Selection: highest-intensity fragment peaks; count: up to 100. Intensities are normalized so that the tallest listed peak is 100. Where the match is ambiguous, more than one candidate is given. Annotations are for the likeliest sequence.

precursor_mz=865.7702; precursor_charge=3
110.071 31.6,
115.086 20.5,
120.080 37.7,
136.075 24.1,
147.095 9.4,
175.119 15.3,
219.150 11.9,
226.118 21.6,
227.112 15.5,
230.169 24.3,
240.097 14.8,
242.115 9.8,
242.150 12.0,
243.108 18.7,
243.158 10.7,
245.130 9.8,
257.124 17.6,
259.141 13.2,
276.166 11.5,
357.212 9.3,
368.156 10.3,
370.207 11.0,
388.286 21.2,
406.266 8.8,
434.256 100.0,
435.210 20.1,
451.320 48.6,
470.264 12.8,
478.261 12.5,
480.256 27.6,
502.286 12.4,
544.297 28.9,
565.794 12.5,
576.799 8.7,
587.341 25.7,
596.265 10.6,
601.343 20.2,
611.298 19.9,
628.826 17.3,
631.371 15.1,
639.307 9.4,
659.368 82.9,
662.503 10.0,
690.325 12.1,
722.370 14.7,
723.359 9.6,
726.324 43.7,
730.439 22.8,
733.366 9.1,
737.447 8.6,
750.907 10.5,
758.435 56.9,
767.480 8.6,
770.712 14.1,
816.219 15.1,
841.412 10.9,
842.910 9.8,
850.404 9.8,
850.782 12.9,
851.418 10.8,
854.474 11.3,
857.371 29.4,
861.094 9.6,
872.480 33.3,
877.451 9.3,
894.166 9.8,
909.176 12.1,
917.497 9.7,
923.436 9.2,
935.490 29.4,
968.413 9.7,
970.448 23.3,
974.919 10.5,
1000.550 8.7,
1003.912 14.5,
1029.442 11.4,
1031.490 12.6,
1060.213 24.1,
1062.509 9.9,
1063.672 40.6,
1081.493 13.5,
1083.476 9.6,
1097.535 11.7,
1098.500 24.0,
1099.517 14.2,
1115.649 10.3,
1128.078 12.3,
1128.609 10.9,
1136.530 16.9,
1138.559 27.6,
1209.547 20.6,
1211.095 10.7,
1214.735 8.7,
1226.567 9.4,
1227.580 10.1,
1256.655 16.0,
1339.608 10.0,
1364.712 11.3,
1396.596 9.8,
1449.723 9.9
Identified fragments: 434.26 b1; 659.37 b3; 758.44 b4; 726.32 y6; 120.08 imm F; 872.48 b5; 857.37 y7; 480.26 y4; 1098.50 y9; 970.45 y8; 730.44 a4; 1209.55 y10-NH3; 611.30 y5; 1256.66 b8; 175.12 y1; 631.37 a3; 259.14 y2-NH3; 276.17 y2; 854.47 b5-H2O; 370.21 QQL internal; 1227.58 y10 isotope; 1226.57 y10; 406.27 a1
First choice: [TMTpro]-EPQVNQQQLQQLMDMGFTR [very strong, 99%]
Mods: a TMTpro tag on the N-terminus
Elemental formula: C104[13C]7H180N30[15N]2O35S2
Mass error: -0.7 ppm
Intensity explained: 37%
Bonds covered: 14 of 18
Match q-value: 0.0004
Protein: E3 ubiquitin-protein ligase HUWE1 (HUWE1, Q7Z6Z7)
Organism: Homo sapiens
Observed mass: 2594.289 Da

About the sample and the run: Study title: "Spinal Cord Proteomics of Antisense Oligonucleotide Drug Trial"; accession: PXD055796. The sample is from Homo sapiens. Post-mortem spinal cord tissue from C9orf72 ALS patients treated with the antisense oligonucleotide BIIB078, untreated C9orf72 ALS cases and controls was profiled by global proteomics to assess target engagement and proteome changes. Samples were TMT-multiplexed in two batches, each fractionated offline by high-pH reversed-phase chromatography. Recorded for this sample: run type: fraction series; material: spinal cord tissue; extract: high-pH reversed-phase peptide fraction; fraction: 86. For digestion, trypsin was used. The measurements used Orbitrap Astral as the mass spectrometer and HCD for fragmentation.